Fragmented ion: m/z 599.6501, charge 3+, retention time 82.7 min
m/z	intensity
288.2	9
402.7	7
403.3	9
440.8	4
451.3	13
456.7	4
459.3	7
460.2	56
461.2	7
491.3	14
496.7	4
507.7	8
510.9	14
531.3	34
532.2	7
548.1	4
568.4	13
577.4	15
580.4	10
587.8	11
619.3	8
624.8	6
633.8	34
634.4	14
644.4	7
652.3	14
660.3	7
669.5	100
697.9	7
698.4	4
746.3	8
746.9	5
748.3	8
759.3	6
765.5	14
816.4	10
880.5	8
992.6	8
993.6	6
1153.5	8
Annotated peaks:
y(2): 288.2
y(3): 403.3
y(9)++: 459.3
y(4): 460.2
y(4) iso1: 461.2
b(6)++: 491.3
y(10)-H2O++: 507.7
b(7)-H2O++: 510.9
y(5): 531.3
y(5) iso1: 532.2
b(8)-H2O++: 568.4
b(8)++: 577.4
b(9)-H2O++: 624.8
b(9)++: 633.8
b(3)-H2O: 634.4
y(6): 644.4
b(3): 652.3
b(10)-H2O++: 660.3
b(10)++: 669.5
b(11)++: 697.9
b(12)-H2O++: 746.3
y(7): 759.3
b(4): 765.5
y(8): 816.4
b(5): 880.5
b(8): 1153.5
Match: (tmtpro)-FAEIDTGDLAGDLR (secure, 99%)
Modifications: a TMTpro tag on the N-terminus | Theoretical neutral mass: 1795.9277 Da | Share of listed intensity explained: 82% | Cleavages seen: 10 of 13 | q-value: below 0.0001 | Protein: Transcriptional regulator, TetR family (KY5_7022, A0A291QJP5) | Species: Streptomyces formicae | Precursor neutral mass: 1795.928 Da

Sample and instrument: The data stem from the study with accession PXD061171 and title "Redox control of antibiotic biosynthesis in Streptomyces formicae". Organism(s): Streptomyces formicae. Conditions of this sample: material: whole-cell biomass; medium: SFM agar; time: 5 days growth. Digestion: trypsin. MS/MS on Orbitrap Eclipse, fragmentation by CID. Fragment m/z values are accurate only to about 0.5.